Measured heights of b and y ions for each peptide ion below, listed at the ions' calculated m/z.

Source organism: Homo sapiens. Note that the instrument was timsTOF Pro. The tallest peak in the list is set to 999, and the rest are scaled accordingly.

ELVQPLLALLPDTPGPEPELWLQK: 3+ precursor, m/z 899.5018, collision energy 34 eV
243.1339	999	b(2)
574.3348	519	y(4)
647.3455	999	y(11) 2+
697.8694	834	y(12) 2+
793.4818	228	b(7)
803.9092	716	y(14) 2+
864.5189	71	b(8)
913.5142	354	y(7)
977.6030	503	b(9)
1090.6870	503	b(10)

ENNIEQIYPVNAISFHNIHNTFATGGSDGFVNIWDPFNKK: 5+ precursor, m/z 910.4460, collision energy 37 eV
244.0928	668	b(2)
358.1357	445	b(3)
467.7427	824	y(7) 2+
471.2198	999	b(4)
600.2624	596	b(5)
633.3719	662	y(5)
704.3746	855	y(11) 2+
728.3210	391	b(6)
732.8853	752	y(12) 2+
841.4050	475	b(7)
890.9363	668	y(16) 2+
934.4781	223	y(7)
1047.5621	451	y(8)
1049.0237	488	b(18) 2+
1050.5129	512	y(19) 2+

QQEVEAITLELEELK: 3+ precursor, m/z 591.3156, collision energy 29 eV
437.2500	781	y(7) 2+
485.2354	91	b(4)
614.2780	708	b(5)
631.3661	999	y(5)
685.3151	500	b(6)
760.4087	599	y(6)
899.4469	164	b(8)

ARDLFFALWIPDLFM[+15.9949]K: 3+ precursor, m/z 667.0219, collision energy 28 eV
383.6938	538	y(6) 2+
440.2359	607	y(7) 2+
467.7609	734	b(8) 2+
554.3007	544	y(4)
560.8005	702	b(9) 2+
603.3250	316	b(5)
750.3933	487	b(6)
766.3804	480	y(6)
821.4305	999	b(7)
879.4645	228	y(7)
934.5145	417	b(8)
1120.5939	613	b(9)

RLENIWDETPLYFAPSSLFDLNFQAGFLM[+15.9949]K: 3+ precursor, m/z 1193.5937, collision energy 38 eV
294.1482	579	y(2)
407.2323	340	y(3)
579.2829	999	b(9) 2+
611.3221	370	y(5)
682.3593	320	y(6)
684.3513	385	b(11) 2+
812.4413	260	b(6)
839.4172	589	b(13) 2+
874.9358	325	b(14) 2+
915.9584	595	y(16) 2+
951.4769	460	y(17) 2+
957.4863	180	y(8)
1025.0111	415	y(18) 2+
1056.5109	250	b(8)
1067.0363	544	b(18) 2+
1071.5292	120	y(9)
1140.5704	584	b(19) 2+
1184.6133	145	y(10)
1254.6113	240	b(10)
1311.6473	285	b(22) 2+
1367.6954	225	b(11)

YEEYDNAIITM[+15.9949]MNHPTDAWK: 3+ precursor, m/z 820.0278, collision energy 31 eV
293.1132	658	b(2)
333.1921	763	y(2)
404.2292	341	y(3)
422.1558	863	b(3)
585.2191	757	b(4)
674.2947	999	y(11) 2+
700.2461	763	b(5)
717.3566	416	y(6)
730.8367	583	y(12) 2+
787.3787	651	y(13) 2+
814.2890	472	b(6)
822.8973	509	y(14) 2+
854.4155	615	y(7)
879.9188	428	y(15) 2+
885.3261	316	b(7)
919.8898	348	b(15) 2+
937.4322	546	y(16) 2+
970.4137	372	b(16) 2+
998.4102	732	b(8)
1018.9639	639	y(17) 2+
1083.4851	472	y(18) 2+
1111.4943	267	b(9)
1148.0065	385	y(19) 2+

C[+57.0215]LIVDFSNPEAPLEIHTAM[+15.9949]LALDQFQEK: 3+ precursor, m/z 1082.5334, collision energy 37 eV
274.1220	422	b(2)
387.2061	422	b(3)
486.2745	331	b(4)
748.3698	260	b(6)
835.4019	363	b(7)
949.4448	999	b(8)
1100.5514	415	y(19) 2+
1149.0778	383	y(20) 2+
1206.0992	460	y(21) 2+
1246.5773	279	b(11)
1323.1494	402	y(23) 2+
1380.6628	545	y(24) 2+

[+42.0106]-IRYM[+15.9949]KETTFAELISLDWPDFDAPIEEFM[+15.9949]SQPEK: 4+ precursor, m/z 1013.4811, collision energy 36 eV
948.4220	835	y(16) 2+
1098.9751	999	y(18) 2+
1155.5172	802	y(19) 2+
1255.5752	598	y(21) 2+
1299.6401	590	b(10)

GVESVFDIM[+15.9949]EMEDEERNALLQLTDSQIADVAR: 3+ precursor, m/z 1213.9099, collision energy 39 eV
619.3086	681	b(6)
644.3726	556	y(6)
734.3356	999	b(7)
974.4902	125	y(9)
1193.5958	590	y(21) 2+
1316.6804	636	y(12)